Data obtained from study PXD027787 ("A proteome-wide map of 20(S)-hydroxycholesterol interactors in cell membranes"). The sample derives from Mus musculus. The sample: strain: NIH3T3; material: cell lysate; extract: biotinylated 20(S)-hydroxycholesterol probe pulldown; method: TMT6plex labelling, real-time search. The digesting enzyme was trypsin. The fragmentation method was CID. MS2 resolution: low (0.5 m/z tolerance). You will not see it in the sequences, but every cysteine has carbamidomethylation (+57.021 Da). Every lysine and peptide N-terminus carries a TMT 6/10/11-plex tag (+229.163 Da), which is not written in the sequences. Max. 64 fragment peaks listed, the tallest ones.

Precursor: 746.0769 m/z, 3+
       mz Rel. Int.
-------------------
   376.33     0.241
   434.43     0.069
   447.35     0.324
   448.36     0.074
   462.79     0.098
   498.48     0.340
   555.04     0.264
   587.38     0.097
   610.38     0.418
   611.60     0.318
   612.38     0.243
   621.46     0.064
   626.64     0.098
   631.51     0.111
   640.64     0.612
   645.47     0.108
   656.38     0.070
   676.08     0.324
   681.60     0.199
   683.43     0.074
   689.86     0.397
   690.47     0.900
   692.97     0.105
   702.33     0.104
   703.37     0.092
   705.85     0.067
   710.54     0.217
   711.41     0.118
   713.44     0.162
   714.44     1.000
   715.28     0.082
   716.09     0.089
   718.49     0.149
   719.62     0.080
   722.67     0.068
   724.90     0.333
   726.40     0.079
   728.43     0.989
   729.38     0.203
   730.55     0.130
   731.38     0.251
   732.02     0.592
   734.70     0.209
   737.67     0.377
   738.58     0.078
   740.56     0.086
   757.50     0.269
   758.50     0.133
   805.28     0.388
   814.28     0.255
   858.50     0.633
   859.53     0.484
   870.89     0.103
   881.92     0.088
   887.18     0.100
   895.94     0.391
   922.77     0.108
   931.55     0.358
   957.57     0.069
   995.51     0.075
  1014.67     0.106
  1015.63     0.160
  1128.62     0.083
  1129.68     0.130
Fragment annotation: y5 = 858.50; b11++ = 640.64; y3 = 610.38; b12++ = 689.86; b15++ = 895.94; b8++ = 498.48; y2 = 447.35; y4 = 757.50; b9++ = 555.04; b14++ = 814.28; b13-H2O++ = 731.38; y1 = 376.33; y4 iso1 = 758.50; b11-H2O++ = 631.51; y7 = 1014.67; b7++ = 462.79; b13++ = 740.56; y8 = 1128.62; b8 = 995.51; y2 iso1 = 448.36; b6++ = 434.43; y6 = 957.57; y9++ = 621.46
Possible sequences:
  AQTAHEGALNGVTFYAK (99%)
Modifications: only the fixed ones
Chemical formula: C95[13C]8H160N24[15N]2O29
Calculated monoisotopic mass: 2235.2054 Da
Error: +1.6 ppm
Bonds covered: 11 of 16
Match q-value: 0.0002
Protein match: Lanosterol synthase (Lss, Q8BLN5)
Residues: 71-87
Protein's organism: Mus musculus
Neutral mass: 2235.209 Da
Order not fixed by the main ion series: A1-E6